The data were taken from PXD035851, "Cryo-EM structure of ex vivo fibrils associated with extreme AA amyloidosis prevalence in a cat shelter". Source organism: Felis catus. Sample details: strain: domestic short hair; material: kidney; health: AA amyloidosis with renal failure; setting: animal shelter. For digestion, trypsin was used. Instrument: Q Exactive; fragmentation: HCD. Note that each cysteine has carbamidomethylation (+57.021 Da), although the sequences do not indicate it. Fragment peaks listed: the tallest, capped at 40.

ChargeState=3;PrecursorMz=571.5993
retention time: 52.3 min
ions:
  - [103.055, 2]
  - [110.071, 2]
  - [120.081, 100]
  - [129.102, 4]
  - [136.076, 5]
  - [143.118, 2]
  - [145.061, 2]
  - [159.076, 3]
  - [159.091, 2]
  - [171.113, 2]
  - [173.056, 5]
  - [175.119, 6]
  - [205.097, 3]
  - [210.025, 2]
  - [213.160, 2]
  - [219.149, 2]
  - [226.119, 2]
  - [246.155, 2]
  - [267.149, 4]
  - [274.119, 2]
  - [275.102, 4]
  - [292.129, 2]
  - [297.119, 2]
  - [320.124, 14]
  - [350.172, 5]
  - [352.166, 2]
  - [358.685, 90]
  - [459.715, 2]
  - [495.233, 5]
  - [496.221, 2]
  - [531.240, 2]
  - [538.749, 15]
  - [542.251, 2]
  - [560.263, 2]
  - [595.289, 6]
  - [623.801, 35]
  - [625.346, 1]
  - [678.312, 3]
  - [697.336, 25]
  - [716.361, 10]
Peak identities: 175.119 y1, 716.361 y6, 358.685 y6^2+, 459.715 y8^2+, 495.233 y9^2+, 538.749 y10^2+, 595.289 y11^2+, 623.801 y12^2+, 697.336 y13^2+, 173.056 b2, 320.124 b3, 531.240 y4-NH3, 350.172 y6-NH3^2+, 145.061 a2, 292.129 a3, 143.118 internal GL-CO, 159.076 internal SA, 171.113 internal GL, 205.097 internal GF, 226.119 internal PAG, 352.166 internal GFF, 542.251 internal PAGCR, 120.081 imm(F)
ID: DGFFGLSASDPAGCRR
Chance of being right: 99%
Monoisotopic mass: 1711.7737 Da | Precursor error: +1.4 ppm | Bond coverage: 9 of 15 | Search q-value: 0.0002 | Source protein: Laminin subunit beta 2 (LAMB2, A0ABI8ASV9) | Organism: Felis catus | Stretches of unproven order: D1-G2, S9-D10, P11-R15